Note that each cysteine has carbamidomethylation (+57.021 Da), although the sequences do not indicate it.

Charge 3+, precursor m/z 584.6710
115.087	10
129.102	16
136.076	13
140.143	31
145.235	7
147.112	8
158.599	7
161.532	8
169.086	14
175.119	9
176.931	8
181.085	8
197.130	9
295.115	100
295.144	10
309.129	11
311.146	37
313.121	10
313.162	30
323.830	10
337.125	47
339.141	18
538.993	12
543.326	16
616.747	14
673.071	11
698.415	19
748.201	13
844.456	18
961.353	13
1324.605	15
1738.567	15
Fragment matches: 175.12 is y1, 543.33 is y5, 844.46 is y8, 698.42 is b7
Best candidate: KLIGATNPLTAEPGTIR 0.90
Modifications: none; Molecular formula: C77H134N22O24; Theoretical neutral mass: 1750.9941 Da; Explained intensity: 11%; Bond coverage: 4 of 16; Protein match: Nucleoside diphosphate kinase (ndk, P50590); Taxon: Synechococcus elongatus; Measured neutral mass: 1750.991 Da; Stretches of unproven order: K1-N7, P8-L9, T10-E12, P13-I16

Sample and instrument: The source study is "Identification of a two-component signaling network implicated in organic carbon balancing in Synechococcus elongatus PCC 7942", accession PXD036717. Sample: Synechococcus elongatus PCC 7942 = FACHB-805. Sample conditions: strain: PCC 7942; material: cells; genotype: sucrose export strain (CscB-SPS); extract: streptavidin-enriched biotinylated proteins; comparison: NblS-APEX2 bait versus parent strain without fusion. Peptides were generated by digestion with trypsin. Acquisition was done on Q Exactive. Where isotope peaks gave a fragment's charge, it was converted to its singly charged m/z.